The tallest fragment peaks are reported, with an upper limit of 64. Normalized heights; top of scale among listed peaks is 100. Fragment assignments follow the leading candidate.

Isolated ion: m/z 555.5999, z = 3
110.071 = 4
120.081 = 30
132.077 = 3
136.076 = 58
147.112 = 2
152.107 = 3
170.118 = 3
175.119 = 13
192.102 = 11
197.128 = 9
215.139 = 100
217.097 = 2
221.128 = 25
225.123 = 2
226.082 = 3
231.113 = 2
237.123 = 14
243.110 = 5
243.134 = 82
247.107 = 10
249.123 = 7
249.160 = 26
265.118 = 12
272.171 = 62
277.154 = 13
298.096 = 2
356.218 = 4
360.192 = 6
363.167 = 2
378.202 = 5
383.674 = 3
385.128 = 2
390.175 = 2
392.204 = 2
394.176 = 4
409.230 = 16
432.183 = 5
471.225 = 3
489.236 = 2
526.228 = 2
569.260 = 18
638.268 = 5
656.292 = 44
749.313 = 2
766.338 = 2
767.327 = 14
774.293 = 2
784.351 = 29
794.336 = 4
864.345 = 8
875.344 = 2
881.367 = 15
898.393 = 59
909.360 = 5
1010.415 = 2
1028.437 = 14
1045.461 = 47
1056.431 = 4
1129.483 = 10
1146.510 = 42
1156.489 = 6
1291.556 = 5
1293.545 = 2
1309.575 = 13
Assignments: 110.071 -> immonium H, 120.081 -> immonium F, 136.076 -> immonium Y, 175.119 -> y1+, 215.139 -> a2+, 221.128 -> internal-TF-CO, 225.123 -> b2-H2O+, 231.113 -> internal-TF-H2O, 237.123 -> internal-YT-CO, 243.110 -> internal-NQ, 243.134 -> b2+, 247.107 -> internal-YT-H2O, 249.123 -> internal-TF, 249.160 -> internal-IY-CO, 265.118 -> internal-YT, 272.171 -> y2+, 277.154 -> internal-IY, 298.096 -> internal-C[Carbamidomethyl]H, 356.218 -> b3+, 360.192 -> internal-IYT-H2O, 363.167 -> internal-TFN, 378.202 -> internal-IYT, 383.674 -> y6-H2O++, 385.128 -> internal-SC[Carbamidomethyl]H, 390.175 -> internal-FNQ, 392.204 -> y3-NH3+, 409.230 -> y3+, 526.228 -> internal-YTFN, 569.260 -> y4+, 656.292 -> y5+, 766.338 -> y6-H2O+, 767.327 -> y6-NH3+, 784.351 -> y6+, 881.367 -> y7-NH3+, 898.393 -> y7+, 1028.437 -> y8-NH3+, 1045.461 -> y8+, 1129.483 -> y9-NH3+, 1146.510 -> y9+, 1291.556 -> y10-H2O+, 1309.575 -> y10+
Ranking:
- LEIYTFNQSC[Carbamidomethyl]HPR (confidence 99%)
Modified residues: carbamidomethylation on C10
Elemental formula: C73H109N21O22S
Precursor mass error: +0.1 ppm
Bonds covered: 11 of 12
Organism: Spodoptera frugiperda
Measured neutral mass: 1663.778 Da
Stretches of unproven order: L1-E2

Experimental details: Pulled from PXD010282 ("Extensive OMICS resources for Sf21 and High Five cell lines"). Species listed for the study: Spodoptera frugiperda and Trichoplusia ni. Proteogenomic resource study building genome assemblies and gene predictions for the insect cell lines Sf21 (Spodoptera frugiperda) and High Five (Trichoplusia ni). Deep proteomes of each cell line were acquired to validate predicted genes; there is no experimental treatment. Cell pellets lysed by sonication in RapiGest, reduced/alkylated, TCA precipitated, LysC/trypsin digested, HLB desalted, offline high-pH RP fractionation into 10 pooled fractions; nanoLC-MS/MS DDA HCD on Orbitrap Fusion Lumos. Digested with trypsin. Processing: isotope clusters collapsed and converted to charge 1; other peaks left as measured.